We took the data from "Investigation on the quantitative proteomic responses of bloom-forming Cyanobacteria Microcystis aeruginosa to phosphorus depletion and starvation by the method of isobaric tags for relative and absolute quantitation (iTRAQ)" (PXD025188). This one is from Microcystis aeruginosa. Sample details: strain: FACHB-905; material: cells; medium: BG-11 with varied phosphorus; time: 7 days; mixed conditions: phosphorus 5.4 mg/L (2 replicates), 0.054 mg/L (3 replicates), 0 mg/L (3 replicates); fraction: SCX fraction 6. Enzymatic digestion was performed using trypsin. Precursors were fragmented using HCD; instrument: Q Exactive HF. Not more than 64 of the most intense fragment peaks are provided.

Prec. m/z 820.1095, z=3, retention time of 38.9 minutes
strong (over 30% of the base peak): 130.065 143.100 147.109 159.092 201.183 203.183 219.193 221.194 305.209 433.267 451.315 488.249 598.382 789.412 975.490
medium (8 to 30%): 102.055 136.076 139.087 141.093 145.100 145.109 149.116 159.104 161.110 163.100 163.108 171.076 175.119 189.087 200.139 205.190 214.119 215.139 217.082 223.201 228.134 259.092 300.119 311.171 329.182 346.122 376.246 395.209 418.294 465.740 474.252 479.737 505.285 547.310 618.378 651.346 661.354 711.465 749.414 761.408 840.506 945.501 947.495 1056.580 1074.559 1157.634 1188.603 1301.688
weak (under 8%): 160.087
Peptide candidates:
* (+304.21)-QNNQWVNITSEELFK(+304.21) 99%
Mods: an iTRAQ 8-plex tag on the N-terminus and an iTRAQ 8-plex tag on K15; Molecular formula: C96[13C]14H172N28[15N]2O33; Bonds covered: 13 of 14; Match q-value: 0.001; Protein match: Putative peroxiredoxin (MAE_62780, B0JLA1); Protein positions: 19-33; Neutral mass: 2457.307 Da
Fragment matches: imm(E) = 102.055, imm(W) = 159.092, int(TS-H2O) = 171.076, int(TS) = 189.087, int(NI-CO) = 200.139, int(VN) = 214.119, int(IT) = 215.139, int(SE) = 217.082, int(NI) = 228.134, int(EE) = 259.092, tag ion = 305.209, int(NIT-H2O) = 311.171, int(NIT) = 329.182, int(SEE) = 346.122, b1 = 433.267, y1 = 451.315, b2 = 547.310, y2 = 598.382, b3 = 661.354, y3 = 711.465, b4 = 789.412, y4 = 840.506, y13-H2O++ = 947.495, b5 = 975.490, y6 = 1056.580, b6 = 1074.559, y7 = 1157.634, b7 = 1188.603, b8 = 1301.688